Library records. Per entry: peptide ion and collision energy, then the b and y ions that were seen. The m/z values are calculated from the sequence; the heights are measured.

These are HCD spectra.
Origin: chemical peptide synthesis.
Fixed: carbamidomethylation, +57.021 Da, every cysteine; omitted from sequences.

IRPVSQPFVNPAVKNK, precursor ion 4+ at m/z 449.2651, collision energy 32
1016.589[0.16] = y9
869.520[0.42] = y8
770.452[0.45] = y7
681.404[0.46] = b6
656.409[0.78] = y6
559.356[0.10] = y5
557.324[1.00] = y10^2+
553.346[0.48] = b5
508.798[0.20] = y9^2+
488.319[0.30] = y4
466.314[0.73] = b4
435.264[0.09] = y8^2+
389.251[0.24] = y3
385.730[0.08] = y7^2+
371.885[0.33] = y10^3+
367.245[0.03] = b3
341.206[0.09] = b6^2+
328.708[0.19] = y6^2+
277.176[0.11] = b5^2+
270.192[0.28] = b2
261.156[0.29] = y2
233.660[0.08] = b4^2+
147.113[0.12] = y1

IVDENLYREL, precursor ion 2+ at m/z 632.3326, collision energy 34
1150.574[0.22] = y9
1132.563[0.02] = b9
1051.505[1.00] = y8
1003.521[0.01] = b8
936.479[0.27] = y7
807.436[0.24] = y6
693.393[0.14] = y5
684.356[0.01] = b6
580.309[0.27] = y4
571.272[0.02] = b5
526.256[0.02] = y8^2+
457.229[0.02] = b4
417.246[0.13] = y3
328.187[0.10] = b3
261.145[0.01] = y2
213.160[0.24] = b2
132.102[0.01] = y1

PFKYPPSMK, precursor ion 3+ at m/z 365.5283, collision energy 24
722.354[0.30] = y6
633.340[0.06] = b5
559.291[0.44] = y5
536.287[0.37] = b4
499.262[0.22] = y8^2+
462.238[1.00] = y4
425.728[0.05] = y7^2+
373.223[0.17] = b3
317.173[0.32] = b5^2+
280.149[0.37] = y5^2+
278.153[0.12] = y2
268.647[0.06] = b4^2+
245.128[0.12] = b2
147.113[0.37] = y1

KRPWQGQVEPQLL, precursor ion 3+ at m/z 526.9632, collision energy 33
1334.696[0.01] = b11
1206.638[0.01] = b10
1109.585[0.22] = b9
980.542[0.05] = b8
883.488[0.01] = y8
881.474[0.05] = b7
753.415[0.02] = b6
724.394[0.12] = b12^2+
696.394[0.04] = b5
667.852[0.64] = b11^2+
603.823[0.28] = b10^2+
568.335[0.02] = b4
555.296[1.00] = b9^2+
490.775[0.25] = b8^2+
470.297[0.02] = y4
441.241[0.14] = b7^2+
382.256[0.01] = b3
377.211[0.01] = b6^2+
285.203[0.07] = b2
245.186[0.30] = y2
132.102[0.57] = y1

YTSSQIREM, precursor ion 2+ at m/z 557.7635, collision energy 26
965.469[0.02] = b8
951.456[0.21] = y8
850.409[1.00] = y7
836.426[0.04] = b7
763.377[0.19] = y6
680.325[0.01] = b6
676.345[0.11] = y5
567.241[0.02] = b5
548.286[0.20] = y4
483.238[0.03] = b8^2+
476.232[0.05] = y8^2+
439.182[0.01] = b4
435.202[0.13] = y3
425.708[0.03] = y7^2+
418.717[0.01] = b7^2+
382.192[0.01] = y6^2+
352.150[0.01] = b3
338.676[0.01] = y5^2+
279.101[0.01] = y2
265.118[0.35] = b2
150.058[0.02] = y1

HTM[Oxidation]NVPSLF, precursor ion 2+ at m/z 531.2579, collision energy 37
896.429[0.02] = b8
783.345[0.15] = b7
696.313[0.02] = b6
599.261[1.00] = b5
500.192[0.52] = b4
463.255[0.09] = y4
386.149[0.07] = b3
366.202[0.02] = y3
348.660[0.01] = b6^2+
300.134[0.08] = b5^2+
279.170[0.18] = y2
250.600[0.06] = b4^2+
239.114[0.17] = b2
166.086[0.75] = y1

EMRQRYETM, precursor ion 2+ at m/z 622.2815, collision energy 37
1094.505[0.02] = b8
827.372[0.30] = y6
701.351[0.03] = b5
699.313[0.15] = y5
557.760[1.00] = y8^2+
547.756[0.39] = b8^2+
545.250[0.08] = b4
497.232[0.45] = b7^2+
492.240[0.51] = y7^2+
432.711[0.14] = b6^2+
417.191[0.12] = b3
351.179[0.25] = b5^2+
261.090[0.05] = b2
251.106[0.48] = y2
150.058[0.56] = y1

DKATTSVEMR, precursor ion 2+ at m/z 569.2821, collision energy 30
894.435[1.00] = y8
832.405[0.01] = b8
823.398[0.74] = y7
722.350[0.36] = y6
621.302[0.18] = y5
534.270[0.05] = y4
517.262[0.05] = b5
511.769[0.16] = y9^2+
447.721[0.05] = y8^2+
435.202[0.05] = y3
416.214[0.08] = b4
315.166[0.17] = b3
306.159[0.16] = y2
244.129[0.27] = b2
175.119[0.06] = y1